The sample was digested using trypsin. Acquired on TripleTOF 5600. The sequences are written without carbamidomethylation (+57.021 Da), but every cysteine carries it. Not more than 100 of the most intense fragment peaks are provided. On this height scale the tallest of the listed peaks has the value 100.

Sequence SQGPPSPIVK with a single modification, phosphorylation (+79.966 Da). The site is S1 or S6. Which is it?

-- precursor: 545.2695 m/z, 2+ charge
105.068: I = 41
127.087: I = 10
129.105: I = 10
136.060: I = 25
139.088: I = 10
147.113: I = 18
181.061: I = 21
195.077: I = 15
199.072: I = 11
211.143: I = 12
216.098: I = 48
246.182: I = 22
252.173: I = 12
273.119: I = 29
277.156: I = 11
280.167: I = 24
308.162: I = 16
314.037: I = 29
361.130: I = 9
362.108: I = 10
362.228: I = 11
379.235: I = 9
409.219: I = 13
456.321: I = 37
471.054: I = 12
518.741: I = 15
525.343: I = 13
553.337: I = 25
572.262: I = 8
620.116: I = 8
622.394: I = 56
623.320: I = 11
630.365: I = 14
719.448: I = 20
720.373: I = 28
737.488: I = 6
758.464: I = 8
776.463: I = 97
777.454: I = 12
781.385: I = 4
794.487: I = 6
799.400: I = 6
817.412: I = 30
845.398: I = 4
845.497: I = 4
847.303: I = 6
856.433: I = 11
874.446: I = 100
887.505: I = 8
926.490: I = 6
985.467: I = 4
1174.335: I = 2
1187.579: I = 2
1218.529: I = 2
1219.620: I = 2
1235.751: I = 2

The observation of b2 at 216.098, y7 at 817.412 and y8 at 874.446 is consistent with S6 and inconsistent with S1. The location is S6: SQGPPS(ph)PIVK.

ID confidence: very high
Annotated peaks: y1 147.113, b2-17 199.072, b2 216.098, y2 246.182, b3 273.119, y7^2+ 409.219, y4 456.321, y5-98 525.343, y6-98 622.394, y5 623.320, y7-98 719.448, y6 720.373, y8-98 776.463, y7-18 799.400, y7 817.412, y8-18 856.433, y8 874.446, y9-17 985.467